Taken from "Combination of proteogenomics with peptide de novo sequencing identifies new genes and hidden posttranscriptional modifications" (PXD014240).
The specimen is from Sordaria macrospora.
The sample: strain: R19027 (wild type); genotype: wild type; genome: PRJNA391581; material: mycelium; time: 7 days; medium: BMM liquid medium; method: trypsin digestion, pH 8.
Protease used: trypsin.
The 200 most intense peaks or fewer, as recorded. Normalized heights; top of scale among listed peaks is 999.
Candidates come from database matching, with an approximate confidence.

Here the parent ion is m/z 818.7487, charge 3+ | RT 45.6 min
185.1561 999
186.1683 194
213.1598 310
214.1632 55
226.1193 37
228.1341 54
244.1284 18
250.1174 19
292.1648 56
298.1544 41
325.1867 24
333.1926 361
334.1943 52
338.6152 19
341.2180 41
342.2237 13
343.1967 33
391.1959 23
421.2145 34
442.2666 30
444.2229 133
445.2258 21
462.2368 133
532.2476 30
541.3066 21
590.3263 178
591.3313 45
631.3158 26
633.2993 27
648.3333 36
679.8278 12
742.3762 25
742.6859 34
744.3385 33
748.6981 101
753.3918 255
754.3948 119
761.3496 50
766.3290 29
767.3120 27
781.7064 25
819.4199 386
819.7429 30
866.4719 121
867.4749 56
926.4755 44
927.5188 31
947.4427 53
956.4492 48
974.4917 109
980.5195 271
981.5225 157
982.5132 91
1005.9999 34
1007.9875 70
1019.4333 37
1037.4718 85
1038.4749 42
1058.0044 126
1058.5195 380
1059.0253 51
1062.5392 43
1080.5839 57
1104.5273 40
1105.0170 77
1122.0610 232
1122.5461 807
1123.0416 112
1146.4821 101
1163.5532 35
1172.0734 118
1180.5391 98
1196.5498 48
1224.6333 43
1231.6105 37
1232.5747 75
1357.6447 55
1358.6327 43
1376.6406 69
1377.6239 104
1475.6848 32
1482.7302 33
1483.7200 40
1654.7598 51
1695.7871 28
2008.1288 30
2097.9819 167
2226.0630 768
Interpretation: LVQTYRPDEEGSVNLYKEWK, 0.99
Modifications: none; Elemental formula: C111H168N28O35; Theoretical neutral mass: 2453.2227 Da; Error: +0.6 ppm; Intensity explained: 27%; Protein: Uncharacterized protein (SMACR_03254, A0A8S8ZY06); Location: 108-127; Species: Sordaria macrospora; Residues the ladder does not order: L1-V2, Y5-V13, W19-K20
Explained peaks: 333.1926 y(2) +WK, 462.2368 y(3) +E, 590.3263 y(4) +K, 753.3918 y(5) +Y, 866.4719 y(6) +L, 980.5195 y(7) +N, 213.1598 b(2) +LV, 341.2180 b(3) +Q, 442.2666 b(4) +T, 444.2229 y(3)-H2O, 1357.6447 b(12)-H2O, 226.1193 internal-GSV-H2O, 244.1284 internal-GSV, 391.1959 internal-NLY, 532.2476 internal-YRPD, 214.1632 b(2) iso1, 334.1943 y(2) iso1, 342.2237 b(3) iso1, 445.2258 y(3)-H2O iso1, 591.3313 y(4) iso1, 754.3948 y(5) iso1, 867.4749 y(6) iso1, 981.5225 y(7) iso1